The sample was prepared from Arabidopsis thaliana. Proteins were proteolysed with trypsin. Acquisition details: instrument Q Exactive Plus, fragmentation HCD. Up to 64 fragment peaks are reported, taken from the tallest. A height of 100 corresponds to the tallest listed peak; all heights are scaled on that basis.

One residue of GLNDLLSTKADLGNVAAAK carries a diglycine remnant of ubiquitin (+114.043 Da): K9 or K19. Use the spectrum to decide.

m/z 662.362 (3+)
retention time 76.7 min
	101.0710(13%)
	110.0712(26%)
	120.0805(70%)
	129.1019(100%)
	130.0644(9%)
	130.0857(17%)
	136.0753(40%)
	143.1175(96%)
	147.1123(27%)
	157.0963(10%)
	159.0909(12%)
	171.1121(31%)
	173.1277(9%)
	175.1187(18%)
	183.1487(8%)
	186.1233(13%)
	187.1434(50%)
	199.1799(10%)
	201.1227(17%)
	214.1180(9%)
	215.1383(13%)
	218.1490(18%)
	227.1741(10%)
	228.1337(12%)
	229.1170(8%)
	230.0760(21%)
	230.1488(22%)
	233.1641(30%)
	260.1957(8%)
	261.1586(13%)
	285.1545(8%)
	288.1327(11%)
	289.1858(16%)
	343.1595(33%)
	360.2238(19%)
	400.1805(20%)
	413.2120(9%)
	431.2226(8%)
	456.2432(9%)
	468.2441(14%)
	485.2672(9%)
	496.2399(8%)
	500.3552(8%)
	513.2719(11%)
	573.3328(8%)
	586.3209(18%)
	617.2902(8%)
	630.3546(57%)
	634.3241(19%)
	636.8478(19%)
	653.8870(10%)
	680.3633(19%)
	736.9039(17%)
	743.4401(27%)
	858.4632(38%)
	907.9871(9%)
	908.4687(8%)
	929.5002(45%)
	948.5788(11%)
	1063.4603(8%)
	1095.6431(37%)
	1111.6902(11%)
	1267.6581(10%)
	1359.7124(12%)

The signal assigned to y7 at 630.3546, y9 at 858.4632 and y10 at 929.5002 is compatible with K9 and not with K19. The site of modification is K9; the peptide is GLNDLLSTK[GG]ADLGNVAAAK.

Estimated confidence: 99%
Fragment annotation: 129.1019: y1-H2O; 143.1175: a2; 630.3546: y7; 929.5002: y10; 858.4632: y9; 343.1595: int. LND; 171.1121: b2; 743.4401: y8; 147.1123: y1; 230.1488: y5^2+; 230.0760: int. ND; 400.1805: b4; 680.3633: y13^2+; 360.2238: y4; 636.8478: y12^2+; 586.3209: y11^2+; 218.1490: y2; 736.9039: y14^2+; 201.1227: y2-NH3; 130.0857: y1-NH3; 289.1858: y3; 186.1233: int. NV-CO; 228.1337: int. LN; 1359.7124: y13; 199.1799: int. LL-CO; 227.1741: int. LL; 214.1180: int. NV; 413.2120: int. STK[GG]-H2O; 456.2432: int. LNDL; 907.9871: y17^2+; 496.2399: b5-NH3; 285.1545: b3; 431.2226: int. STK[GG]; 229.1170: int. DL; 573.3328: y6